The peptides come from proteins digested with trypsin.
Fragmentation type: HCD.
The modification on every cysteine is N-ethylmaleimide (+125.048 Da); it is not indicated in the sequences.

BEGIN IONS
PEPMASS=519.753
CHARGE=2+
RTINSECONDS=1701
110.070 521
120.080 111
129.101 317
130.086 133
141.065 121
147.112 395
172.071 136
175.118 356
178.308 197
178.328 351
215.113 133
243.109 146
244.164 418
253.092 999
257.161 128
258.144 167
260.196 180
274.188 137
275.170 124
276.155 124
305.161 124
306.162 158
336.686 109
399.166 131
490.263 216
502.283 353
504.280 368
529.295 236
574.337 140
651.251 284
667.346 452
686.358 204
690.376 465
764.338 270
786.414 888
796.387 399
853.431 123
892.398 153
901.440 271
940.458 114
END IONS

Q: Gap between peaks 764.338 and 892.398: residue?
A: The peaks are 128.060 apart, matching glutamine (Q) with residue mass 128.059.

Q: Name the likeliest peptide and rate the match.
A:
- HDPDWIQK | high

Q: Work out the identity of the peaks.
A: 110.070 immonium H, 129.101 y1-H2O+, 130.086 y1-NH3+, 147.112 y1+, 253.092 b2+, 257.161 y2-H2O+, 258.144 y2-NH3+, 275.170 y2+, 399.166 PDW internal, 574.337 y4+, 651.251 b5+, 764.338 b6+, 786.414 y6+, 892.398 b7+, 901.440 y7+

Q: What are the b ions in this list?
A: b2, b5, b6 and b7.